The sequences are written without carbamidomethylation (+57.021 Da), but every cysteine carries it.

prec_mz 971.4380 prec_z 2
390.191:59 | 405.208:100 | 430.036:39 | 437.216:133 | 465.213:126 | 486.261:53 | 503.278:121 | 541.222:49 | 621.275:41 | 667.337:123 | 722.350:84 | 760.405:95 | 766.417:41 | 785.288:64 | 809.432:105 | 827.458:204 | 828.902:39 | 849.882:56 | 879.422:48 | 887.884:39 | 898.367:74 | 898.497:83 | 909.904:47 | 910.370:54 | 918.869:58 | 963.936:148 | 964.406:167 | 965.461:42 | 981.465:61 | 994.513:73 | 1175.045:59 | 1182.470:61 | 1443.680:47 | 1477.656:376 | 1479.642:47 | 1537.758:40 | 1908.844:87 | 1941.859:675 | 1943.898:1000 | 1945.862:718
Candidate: MIGYPVVSCQWDEETK (tentative)
Identified fragments: y5 = 621.28; y9 = 1182.47; y12 = 1477.66; b4 = 465.21; b7 = 760.41; p = 1941.86

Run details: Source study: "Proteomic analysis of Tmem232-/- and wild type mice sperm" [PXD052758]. The sample material stems from Mus musculus. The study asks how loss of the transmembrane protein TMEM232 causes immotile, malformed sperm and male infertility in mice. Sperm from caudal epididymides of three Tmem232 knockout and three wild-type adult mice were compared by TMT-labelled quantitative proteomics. Recorded for this sample: material: sperm from caudal epididymis; time: 8 weeks old; multiplexed genotypes: Tmem232 knockout and wild type. Proteolytic enzyme: trypsin. Run on timsTOF Pro. These are deconvoluted peaks, so an ion of higher charge, the precursor included, can appear at its 1+ m/z.